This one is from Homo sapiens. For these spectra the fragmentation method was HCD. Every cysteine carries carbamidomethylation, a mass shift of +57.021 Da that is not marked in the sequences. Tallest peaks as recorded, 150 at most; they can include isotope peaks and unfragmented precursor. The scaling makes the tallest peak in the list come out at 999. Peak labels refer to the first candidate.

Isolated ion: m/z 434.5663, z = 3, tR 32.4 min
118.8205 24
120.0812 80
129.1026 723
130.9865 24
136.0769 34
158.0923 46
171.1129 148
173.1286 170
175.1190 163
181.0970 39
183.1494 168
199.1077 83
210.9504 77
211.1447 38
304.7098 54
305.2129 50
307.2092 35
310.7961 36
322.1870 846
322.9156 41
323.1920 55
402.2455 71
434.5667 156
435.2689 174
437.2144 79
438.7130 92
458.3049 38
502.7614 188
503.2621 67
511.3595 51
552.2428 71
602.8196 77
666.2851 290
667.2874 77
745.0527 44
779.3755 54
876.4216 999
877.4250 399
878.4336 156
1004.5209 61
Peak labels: y1 +R (175.1190) | y2 +F (322.1870) | y3 +D (437.2144) | y4 +D (552.2428) | y5 +N (666.2851) | y6 +I (779.3755) | y7 +P (876.4216) | y7²⁺ (438.7130) | y8 +K (1004.5209) | y8²⁺ (502.7614) | y10²⁺ +TV (602.8196) | b2 +PT (199.1077) | y1-NH3 (158.0923) | b2-H2O (181.0970) | a2 (171.1129) | parent³⁺ (434.5667) | int. PI-CO (183.1494) | int. PI (211.1447) | imm. F (120.0812) | y2 13C (323.1920) | y8²⁺ 13C (503.2621) | y5 13C (667.2874) | y7 13C (877.4250) | y7 13C2 (878.4336)
Putative peptide: PTVKPINDDFR
Reliability: 99%
Elemental formula: C58H92N16O18; Calculated monoisotopic mass: 1300.6776 Da; Precursor mass error: -0.4 ppm; Species: Homo sapiens; Neutral mass: 1300.677 Da; Stretches of unproven order: none